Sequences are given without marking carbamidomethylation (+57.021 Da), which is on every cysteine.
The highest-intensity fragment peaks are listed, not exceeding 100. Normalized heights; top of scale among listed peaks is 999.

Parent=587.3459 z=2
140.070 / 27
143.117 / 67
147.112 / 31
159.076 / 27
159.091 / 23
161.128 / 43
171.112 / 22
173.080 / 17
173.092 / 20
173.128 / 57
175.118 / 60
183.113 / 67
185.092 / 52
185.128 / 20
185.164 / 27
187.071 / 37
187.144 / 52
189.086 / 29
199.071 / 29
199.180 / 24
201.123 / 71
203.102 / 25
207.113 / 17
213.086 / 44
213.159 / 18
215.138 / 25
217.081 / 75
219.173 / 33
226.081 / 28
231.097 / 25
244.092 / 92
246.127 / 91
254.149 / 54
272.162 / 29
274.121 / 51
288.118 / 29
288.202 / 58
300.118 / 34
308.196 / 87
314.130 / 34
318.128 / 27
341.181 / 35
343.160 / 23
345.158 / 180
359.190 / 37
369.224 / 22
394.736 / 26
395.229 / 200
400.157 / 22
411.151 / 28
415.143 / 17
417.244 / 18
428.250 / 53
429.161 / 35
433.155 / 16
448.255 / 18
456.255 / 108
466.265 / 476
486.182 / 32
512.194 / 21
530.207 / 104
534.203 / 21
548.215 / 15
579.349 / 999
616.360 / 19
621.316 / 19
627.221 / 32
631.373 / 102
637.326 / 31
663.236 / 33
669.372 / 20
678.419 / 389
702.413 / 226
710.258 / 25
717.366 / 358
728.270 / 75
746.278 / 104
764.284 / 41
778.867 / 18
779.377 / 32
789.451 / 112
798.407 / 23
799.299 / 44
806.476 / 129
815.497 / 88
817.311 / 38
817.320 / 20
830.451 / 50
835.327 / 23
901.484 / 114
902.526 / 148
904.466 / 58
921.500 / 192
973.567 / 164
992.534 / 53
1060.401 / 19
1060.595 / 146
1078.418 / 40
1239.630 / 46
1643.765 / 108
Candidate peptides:
1) ISASLKQALDK (prob. 99%)
Formula: C51H92N14O17 | Calculated mass: 1172.6765 Da | Precursor error: +0.6 ppm | Share of listed intensity explained: 16% | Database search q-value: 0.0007 | Source protein: Cysteine and histidine-rich domain-containing protein 1 (CHORDC1, Q9UHD1) | Protein positions: 122-132 | Species: Homo sapiens
Interpreted peaks: 702.413 is y6 | 973.567 is y9 | 902.526 is y8 | 1060.595 is y10 | 815.497 is y7 | 201.123 is b2 | 183.113 is b2-H2O | 173.128 is a2 | 254.149 is b3-H2O | 428.250 is y4-H2O | 359.190 is b4 | 341.181 is b4-H2O | 147.112 is y1 | 272.162 is b3

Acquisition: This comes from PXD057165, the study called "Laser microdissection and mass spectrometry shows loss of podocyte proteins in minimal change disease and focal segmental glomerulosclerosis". Organism: Homo sapiens. Sample conditions: material: kidney glomeruli (laser-microdissected, FFPE biopsy); clinical group: membranous nephropathy. Protein digestion was performed with trypsin. The peptides were measured on Q Exactive.